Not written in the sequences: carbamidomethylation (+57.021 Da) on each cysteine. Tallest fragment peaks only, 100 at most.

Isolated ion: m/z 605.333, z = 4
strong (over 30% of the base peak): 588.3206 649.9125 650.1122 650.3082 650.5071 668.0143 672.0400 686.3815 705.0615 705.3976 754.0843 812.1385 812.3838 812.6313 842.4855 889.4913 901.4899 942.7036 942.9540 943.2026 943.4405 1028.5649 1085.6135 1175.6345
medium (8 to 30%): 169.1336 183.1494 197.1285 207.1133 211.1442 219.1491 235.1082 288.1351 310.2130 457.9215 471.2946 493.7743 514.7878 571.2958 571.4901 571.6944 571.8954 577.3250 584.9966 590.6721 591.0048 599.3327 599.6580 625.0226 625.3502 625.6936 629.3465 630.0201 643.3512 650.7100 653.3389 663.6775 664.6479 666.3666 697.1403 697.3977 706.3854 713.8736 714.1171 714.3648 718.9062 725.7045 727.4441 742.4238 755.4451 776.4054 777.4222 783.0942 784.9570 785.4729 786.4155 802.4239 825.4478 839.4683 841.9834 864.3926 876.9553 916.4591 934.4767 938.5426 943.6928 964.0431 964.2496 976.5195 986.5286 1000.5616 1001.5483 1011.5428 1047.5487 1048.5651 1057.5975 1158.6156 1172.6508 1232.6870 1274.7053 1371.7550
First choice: ASFVQTRGSIPVFWSQRPNLK, firm, 99%
Modified residues: none
Molecular formula: C111H172N32O29
Share of listed intensity explained: 32%
Species: Homo sapiens
Measured neutral mass: 2417.303 Da
Assignments:
471.2946 y4
842.4855 y7
1028.5649 y8
514.7878 y8 2+
1175.6345 y9
588.3206 y9 2+
1274.7053 y10
1371.7550 y11
686.3815 y11 2+
457.9215 y11 3+
629.3465 y16 3+
672.0400 y17 3+
705.0615 y18 3+
754.0843 y19 3+
783.0942 y20 3+
934.4767 b9
1011.5428 y8-NH3
1158.6156 y9-NH3
288.1351 b3-H2O
916.4591 b9-H2O
310.2130 internal IPV
705.3976 y18 3+ isotope

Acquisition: In terms of species, the sample is from Homo sapiens. Experimental condition: strain: U2OS; treatment: hydroxyurea; time: 2 h; extract: His10-SUMO-2 conjugate purification (denaturing). The peptides come from proteins digested with trypsin. Fragmentation = HCD.